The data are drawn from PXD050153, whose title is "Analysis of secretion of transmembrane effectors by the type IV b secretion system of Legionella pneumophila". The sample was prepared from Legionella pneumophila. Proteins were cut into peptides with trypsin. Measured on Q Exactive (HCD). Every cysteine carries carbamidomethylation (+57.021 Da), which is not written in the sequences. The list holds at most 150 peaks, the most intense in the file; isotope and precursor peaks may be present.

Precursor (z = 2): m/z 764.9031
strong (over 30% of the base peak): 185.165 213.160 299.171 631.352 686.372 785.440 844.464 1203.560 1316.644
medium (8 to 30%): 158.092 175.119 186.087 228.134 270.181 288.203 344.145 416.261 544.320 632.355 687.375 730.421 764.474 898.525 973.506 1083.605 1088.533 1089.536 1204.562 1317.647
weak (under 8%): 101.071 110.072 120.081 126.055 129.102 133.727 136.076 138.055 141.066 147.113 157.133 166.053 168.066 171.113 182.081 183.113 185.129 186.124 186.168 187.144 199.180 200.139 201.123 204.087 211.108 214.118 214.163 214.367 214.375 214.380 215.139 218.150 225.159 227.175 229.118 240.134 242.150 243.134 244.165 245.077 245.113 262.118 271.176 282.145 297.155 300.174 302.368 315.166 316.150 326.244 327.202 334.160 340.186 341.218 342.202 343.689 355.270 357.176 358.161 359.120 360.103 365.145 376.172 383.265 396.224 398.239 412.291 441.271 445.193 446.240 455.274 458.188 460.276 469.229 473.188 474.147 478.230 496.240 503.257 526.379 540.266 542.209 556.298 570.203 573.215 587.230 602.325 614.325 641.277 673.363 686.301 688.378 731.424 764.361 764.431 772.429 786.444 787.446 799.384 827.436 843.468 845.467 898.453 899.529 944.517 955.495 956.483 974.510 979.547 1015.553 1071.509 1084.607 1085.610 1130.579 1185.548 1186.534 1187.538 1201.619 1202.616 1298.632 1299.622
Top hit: VILDDENVSQQIR
Confidence: 0.99
Lower-ranked matches: none found
PTMs: none
Molecular formula: C64H109N19O24
Intensity explained: 60%
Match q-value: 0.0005
Protein's organism: Legionella pneumophila
Neutral mass: 1527.792 Da
Order taken from the database: V1-I2
Annotation: 101.071 Q immonium | 158.092 y1-NH3 | 175.119 y1 | 185.165 a2 | 186.124 NV-CO internal | 186.168 a2 iso1 | 199.180 IL-CO internal | 201.123 LD-CO internal | 213.160 b2 | 214.118 NV internal | 214.163 b2 iso1 | 227.175 IL internal | 229.118 LD internal | 242.150 QI internal | 245.077 DE internal | 271.176 y2-NH3 | 288.203 y2 | 297.155 VSQ-H2O internal | 315.166 VSQ internal | 326.244 b3 | 342.202 ILD internal | 344.145 LDD internal | 359.120 DEN internal | 360.103 DDE internal | 416.261 y3 | 441.271 b4 | 458.188 DENV internal | 473.188 LDDE internal | 474.147 DDEN internal | 544.320 y4 | 556.298 b5 | 614.325 y5-NH3 | 631.352 y5 | 632.355 y5 iso1 | 730.421 y6 | 731.424 y6 iso1 | 799.384 b7 | 827.436 y7-NH3 | 844.464 y7 | 845.467 y7 iso1 | 898.453 b8 | 955.495 y8-H2O | 956.483 y8-NH3 | 973.506 y8 | 974.510 y8 iso1 | 1071.509 y9-NH3 | 1088.533 y9 | 1089.536 y9 iso1 | 1185.548 y10-H2O | 1186.534 y10-NH3 | 1187.538 y10-NH3 iso1 | 1203.560 y10 | 1204.562 y10 iso1 | 1298.632 y11-H2O | 1299.622 y11-NH3 | 1316.644 y11 | 1317.647 y11 iso1